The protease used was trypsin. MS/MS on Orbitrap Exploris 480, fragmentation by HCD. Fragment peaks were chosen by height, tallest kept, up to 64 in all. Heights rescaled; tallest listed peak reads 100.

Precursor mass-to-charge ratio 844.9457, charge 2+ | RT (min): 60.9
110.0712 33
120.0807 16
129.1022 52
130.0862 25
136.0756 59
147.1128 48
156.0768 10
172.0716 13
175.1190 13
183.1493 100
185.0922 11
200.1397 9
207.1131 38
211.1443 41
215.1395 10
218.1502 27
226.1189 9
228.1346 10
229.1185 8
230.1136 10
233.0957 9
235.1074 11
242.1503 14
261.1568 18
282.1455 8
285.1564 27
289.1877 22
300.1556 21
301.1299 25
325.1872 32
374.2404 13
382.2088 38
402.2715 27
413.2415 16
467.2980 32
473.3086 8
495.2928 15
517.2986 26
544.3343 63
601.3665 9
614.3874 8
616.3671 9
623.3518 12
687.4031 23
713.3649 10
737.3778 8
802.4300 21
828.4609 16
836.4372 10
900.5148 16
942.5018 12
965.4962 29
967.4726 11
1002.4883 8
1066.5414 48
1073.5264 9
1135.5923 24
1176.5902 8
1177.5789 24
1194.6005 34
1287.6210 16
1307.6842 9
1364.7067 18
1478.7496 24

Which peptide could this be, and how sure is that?
PINGLQTYDAVDLAAK, secure, 99%

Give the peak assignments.
- y1-H2O, 129.10
- y1-NH3, 130.09
- immonium Y, 136.08
- y1, 147.11
- int. NG, 172.07
- a2, 183.15
- y2-H2O, 200.14
- b2, 211.14
- y2, 218.15
- int. IN, 228.13
- int. DL, 229.12
- int. QT, 230.11
- int. LQ, 242.15
- int. ING, 285.16
- y3, 289.19
- int. DLA, 300.16
- b3, 325.19
- b4, 382.21
- y4, 402.27
- a5, 467.30
- b5, 495.29
- y5, 517.30
- y6, 616.37
- b6, 623.35
- y7, 687.40
- y8, 802.43
- parent-NH3 2+, 836.44
- y9, 965.50
- b9, 1002.49
- y10, 1066.54
- b10, 1073.53
- y11-H2O, 1176.59
- y11-NH3, 1177.58
- y11, 1194.60
- b12, 1287.62
- y12, 1307.68
- y13, 1364.71
- y14, 1478.75

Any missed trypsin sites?
No, none.

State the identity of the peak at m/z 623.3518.
m/z 623.3518: b6, the first 6 residues (PINGLQ), charge 1+.

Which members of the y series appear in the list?
y1, y2, y3, y4, y5, y6, y7, y8, y9, y10, y11, y12, y13 and y14.